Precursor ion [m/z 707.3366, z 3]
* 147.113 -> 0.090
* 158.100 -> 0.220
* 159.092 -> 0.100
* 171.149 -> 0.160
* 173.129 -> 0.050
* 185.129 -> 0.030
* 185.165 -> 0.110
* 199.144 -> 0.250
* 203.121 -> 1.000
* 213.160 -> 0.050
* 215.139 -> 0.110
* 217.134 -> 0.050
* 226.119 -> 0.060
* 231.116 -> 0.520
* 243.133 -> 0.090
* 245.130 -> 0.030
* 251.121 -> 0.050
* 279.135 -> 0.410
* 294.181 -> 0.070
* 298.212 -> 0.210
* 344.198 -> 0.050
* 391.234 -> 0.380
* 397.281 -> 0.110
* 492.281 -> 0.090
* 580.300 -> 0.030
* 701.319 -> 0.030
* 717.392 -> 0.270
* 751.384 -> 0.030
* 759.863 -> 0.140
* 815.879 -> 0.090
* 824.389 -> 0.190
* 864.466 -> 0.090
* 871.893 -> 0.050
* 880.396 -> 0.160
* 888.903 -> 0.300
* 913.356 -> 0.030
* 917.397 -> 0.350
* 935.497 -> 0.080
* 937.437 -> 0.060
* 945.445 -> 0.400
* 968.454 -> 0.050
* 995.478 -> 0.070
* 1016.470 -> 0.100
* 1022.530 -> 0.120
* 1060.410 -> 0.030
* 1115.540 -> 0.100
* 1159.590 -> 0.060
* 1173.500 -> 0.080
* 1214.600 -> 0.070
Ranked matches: {"MVIEEGGMNHSAFPQTPFK": "99%"}
Molecular formula: C94H142N24O28S2; Monoisotopic mass: 2118.9867 Da; Precursor error: +0.6 ppm; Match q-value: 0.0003; From protein: Potassium voltage-gated channel subfamily A member 3 (Kcna3, P16390); Location: 483-501; Protein's organism: Mus musculus; Precursor neutral mass: 2118.988 Da; Peptide ends: one end was not made by the enzyme
Annotated peaks:
a_2: 203.121
b_2: 231.116
y_17++: 945.445
y_3: 391.234
y_16++: 888.903
y_6: 717.392
y_15++: 824.389
y_16-NH3++: 880.396
y_14++: 759.863
y_9: 1022.530
int(VI-CO): 185.165
int(IE-CO): 215.139
y_1: 147.113
int(IE): 243.133
y_4: 492.281
y_7: 864.466
y_8: 935.497
y_2: 294.181
int(PQ): 226.119
y_10: 1159.590
int(VI): 213.160
int(FP-CO): 217.134
b_3: 344.198
int(FP): 245.130
y_10++: 580.300

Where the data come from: Organism(s): Mus musculus. Experimental condition: material: brain. The proteins were cleaved with trypsin. Acquired on Q Exactive.